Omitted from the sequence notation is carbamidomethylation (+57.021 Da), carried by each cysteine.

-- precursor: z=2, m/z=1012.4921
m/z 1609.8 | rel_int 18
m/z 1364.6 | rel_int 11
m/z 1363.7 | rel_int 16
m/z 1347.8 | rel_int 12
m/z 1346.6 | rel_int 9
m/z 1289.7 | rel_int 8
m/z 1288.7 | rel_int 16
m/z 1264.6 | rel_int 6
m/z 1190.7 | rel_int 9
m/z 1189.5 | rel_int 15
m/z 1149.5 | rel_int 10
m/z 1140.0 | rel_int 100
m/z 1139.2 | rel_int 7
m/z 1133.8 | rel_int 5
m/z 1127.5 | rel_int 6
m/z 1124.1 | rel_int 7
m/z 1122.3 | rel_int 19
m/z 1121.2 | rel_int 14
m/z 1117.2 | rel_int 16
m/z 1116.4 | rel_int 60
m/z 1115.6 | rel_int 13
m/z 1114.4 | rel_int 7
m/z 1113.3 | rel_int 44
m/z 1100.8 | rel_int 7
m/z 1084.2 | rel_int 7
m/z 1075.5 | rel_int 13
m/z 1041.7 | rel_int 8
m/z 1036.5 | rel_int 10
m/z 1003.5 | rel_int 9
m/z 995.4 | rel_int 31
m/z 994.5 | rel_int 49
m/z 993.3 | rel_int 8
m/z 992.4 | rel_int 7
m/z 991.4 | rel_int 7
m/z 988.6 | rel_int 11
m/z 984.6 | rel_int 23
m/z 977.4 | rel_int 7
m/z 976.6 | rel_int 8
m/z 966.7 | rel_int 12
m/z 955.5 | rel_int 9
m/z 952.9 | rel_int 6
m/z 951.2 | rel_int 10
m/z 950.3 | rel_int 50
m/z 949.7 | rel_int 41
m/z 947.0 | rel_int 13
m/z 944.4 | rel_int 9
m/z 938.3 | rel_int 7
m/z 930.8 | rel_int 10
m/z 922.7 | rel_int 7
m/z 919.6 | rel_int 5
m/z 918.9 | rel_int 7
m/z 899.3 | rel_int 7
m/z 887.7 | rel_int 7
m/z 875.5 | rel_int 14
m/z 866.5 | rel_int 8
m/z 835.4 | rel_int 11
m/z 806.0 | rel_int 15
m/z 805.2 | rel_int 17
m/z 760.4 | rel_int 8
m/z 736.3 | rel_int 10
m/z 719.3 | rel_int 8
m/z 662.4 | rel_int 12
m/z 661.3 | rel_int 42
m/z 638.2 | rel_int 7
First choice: DFVM(ox)NIVNSLDVGSDNIR
Chance of being right: 0.90
Mods: oxidation on M4
Chemical formula: C85H138N24O31S
Calculated monoisotopic mass: 2022.9681 Da
Error: +0.8 ppm
Intensity explained: 25%
Cleavages seen: 7 of 17
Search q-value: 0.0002
Species: Equus caballus
Precursor neutral mass: 2022.970 Da
Interpreted peaks:
661.3 y6
1363.7 b12
1288.7 y12
1189.5 y11
875.5 y8
1075.5 y10
662.4 y6 isotope
1364.6 b12 isotope
988.6 y9
835.4 b7
1036.5 b9
736.3 b6
1149.5 b10
1190.7 y11 isotope
1003.5 precursor-H2O 2+
1346.6 b12-NH3
1289.7 y12 isotope
719.3 b6-NH3
760.4 y7
1264.6 b11

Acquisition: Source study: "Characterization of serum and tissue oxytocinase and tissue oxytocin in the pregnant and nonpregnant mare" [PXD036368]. Sampled organism(s): Equus caballus. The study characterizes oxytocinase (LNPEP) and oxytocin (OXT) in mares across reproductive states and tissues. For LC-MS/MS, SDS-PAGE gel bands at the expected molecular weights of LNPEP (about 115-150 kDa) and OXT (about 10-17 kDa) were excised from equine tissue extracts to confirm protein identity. Protease: trypsin. The measurements were made on Orbitrap Fusion. Low-resolution MS/MS; allow 0.5 m/z on fragment masses.